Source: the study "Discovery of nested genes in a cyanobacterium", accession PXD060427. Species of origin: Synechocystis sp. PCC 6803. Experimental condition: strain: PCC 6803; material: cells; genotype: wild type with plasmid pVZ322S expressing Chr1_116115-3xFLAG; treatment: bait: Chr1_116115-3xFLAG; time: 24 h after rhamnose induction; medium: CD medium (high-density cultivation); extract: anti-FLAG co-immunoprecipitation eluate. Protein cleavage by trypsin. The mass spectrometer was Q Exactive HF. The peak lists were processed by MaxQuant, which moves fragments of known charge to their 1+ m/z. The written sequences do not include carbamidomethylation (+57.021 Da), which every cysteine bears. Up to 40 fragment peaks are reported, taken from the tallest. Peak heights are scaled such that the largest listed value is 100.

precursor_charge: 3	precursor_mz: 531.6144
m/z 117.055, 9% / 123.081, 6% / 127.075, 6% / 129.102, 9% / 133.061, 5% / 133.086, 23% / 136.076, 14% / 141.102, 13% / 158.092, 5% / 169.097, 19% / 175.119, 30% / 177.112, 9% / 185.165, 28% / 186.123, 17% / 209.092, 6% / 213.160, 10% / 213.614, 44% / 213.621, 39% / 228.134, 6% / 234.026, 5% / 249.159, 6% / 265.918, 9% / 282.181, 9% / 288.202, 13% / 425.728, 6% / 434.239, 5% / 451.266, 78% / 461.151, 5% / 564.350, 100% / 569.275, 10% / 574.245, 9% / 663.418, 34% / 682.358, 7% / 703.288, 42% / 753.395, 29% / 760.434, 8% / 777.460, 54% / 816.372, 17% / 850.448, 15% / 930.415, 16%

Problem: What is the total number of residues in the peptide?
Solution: It has 13 residues.

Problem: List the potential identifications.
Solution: NKDTDEINVIYIR
Match confidence: 0.99

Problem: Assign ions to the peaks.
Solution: {"y4": 564.350, "y3": 451.266, "y6": 777.460, "b6": 703.288, "y5": 663.418, "y1": 175.119, "VI-CO internal": 185.165, "b7": 816.372, "b8": 930.415, "immonium Y": 136.076, "y2": 288.202, "VI internal": 213.160, "b5": 574.245, "y6-NH3": 760.434, "IN internal": 228.134, "DTDE internal": 461.151, "y3-NH3": 434.239, "y1-NH3": 158.092}

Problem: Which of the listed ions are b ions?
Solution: b5, b6, b7 and b8.

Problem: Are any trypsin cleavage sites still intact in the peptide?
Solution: Missed cleavage count: 1; located after K2.

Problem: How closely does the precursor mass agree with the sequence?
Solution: The error is +0.5 ppm, given a calculated m/z of 531.6141.